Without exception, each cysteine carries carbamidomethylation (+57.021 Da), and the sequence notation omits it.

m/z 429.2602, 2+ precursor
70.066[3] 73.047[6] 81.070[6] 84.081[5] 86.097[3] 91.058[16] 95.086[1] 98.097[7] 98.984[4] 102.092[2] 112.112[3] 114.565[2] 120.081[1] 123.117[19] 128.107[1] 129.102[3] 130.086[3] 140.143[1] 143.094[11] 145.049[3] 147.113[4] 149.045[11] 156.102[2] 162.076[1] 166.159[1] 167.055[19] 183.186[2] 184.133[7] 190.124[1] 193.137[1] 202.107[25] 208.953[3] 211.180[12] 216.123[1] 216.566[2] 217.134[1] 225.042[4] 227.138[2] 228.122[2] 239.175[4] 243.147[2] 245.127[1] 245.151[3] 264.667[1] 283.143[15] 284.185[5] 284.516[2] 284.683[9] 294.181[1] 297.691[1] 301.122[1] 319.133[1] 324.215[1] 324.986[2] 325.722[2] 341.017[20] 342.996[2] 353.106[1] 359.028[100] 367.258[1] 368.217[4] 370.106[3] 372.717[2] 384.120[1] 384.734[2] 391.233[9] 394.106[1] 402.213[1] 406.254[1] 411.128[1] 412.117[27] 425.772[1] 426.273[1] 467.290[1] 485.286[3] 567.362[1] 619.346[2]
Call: [Delta:H(2)C(2)]-IVEVPFK, 40% / something else, 60%
Peak labels: Imm-P 70.066, Imm-K-NH3 84.081, Imm-L/I 86.097, a1 112.112, Imm-F 120.081, y1-H2O 129.102, y1-NH3 130.086, y1 147.113, a2 211.180, b2 239.175, y2 294.181, b3 368.217, y3 391.233, b4 467.290, y5 619.346

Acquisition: The sample was sourced from Mus musculus. Sample conditions: strain: C57BL/6; material: jejunum enterocytes. enzyme=trypsin. Fragmentation: HCD.